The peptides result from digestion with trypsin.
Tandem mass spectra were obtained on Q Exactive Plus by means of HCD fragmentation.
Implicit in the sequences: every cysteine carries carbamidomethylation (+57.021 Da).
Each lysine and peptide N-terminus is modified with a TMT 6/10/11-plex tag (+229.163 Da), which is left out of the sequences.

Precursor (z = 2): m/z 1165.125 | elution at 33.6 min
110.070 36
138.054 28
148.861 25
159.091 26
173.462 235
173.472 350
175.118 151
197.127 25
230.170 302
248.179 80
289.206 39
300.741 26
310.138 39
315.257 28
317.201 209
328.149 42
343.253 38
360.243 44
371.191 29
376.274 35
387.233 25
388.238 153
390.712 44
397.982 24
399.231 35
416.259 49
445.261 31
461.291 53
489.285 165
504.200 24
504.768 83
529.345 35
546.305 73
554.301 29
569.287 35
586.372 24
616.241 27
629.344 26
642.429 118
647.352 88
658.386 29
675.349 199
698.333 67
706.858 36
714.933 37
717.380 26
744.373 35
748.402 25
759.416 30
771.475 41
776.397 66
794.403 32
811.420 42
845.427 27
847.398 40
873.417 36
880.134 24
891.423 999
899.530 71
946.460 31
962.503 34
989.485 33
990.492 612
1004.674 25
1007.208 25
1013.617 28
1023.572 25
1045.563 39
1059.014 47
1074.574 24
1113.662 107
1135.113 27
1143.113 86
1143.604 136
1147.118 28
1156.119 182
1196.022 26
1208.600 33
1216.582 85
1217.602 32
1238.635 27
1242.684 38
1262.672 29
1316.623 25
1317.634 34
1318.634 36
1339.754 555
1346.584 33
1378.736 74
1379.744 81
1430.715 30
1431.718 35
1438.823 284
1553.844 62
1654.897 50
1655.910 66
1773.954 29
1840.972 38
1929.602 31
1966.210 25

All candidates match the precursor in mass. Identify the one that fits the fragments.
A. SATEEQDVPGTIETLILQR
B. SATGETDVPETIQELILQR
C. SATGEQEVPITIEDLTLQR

SATGETDVPETIQELILQR, choice B. Ion matches (b and y): 8 for A, 23 for B and 9 for C.

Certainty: 99%
Fragment assignments:
891.42 → b7
990.49 → b8
1339.75 → y11
230.17 → intact tag
1438.82 → y12
317.20 → b1
675.35 → b5
1156.12 → precursor-H2O(2+)
489.29 → b3
388.24 → b2
175.12 → y1
642.43 → y5
1113.66 → y9
647.35 → a5
1216.58 → b10
546.31 → b4
899.53 → y7
698.33 → PETIQE internal
1655.91 → y14 13C
776.40 → b6
1553.84 → y13
461.29 → a3
1654.90 → y14
416.26 → y3
360.24 → a2
328.15 → PET internal
771.48 → y6
289.21 → a1
310.14 → PET-H2O internal
1840.97 → y16
873.42 → b7-H2O
1318.63 → b11 13C
529.35 → y4
399.23 → y3-NH3
1431.72 → b12 13C
569.29 → PETIQ internal
1317.63 → b11
962.50 → y17-H2O(2+)
1430.72 → b12
371.19 → IQE internal
197.13 → VP internal
748.40 → a6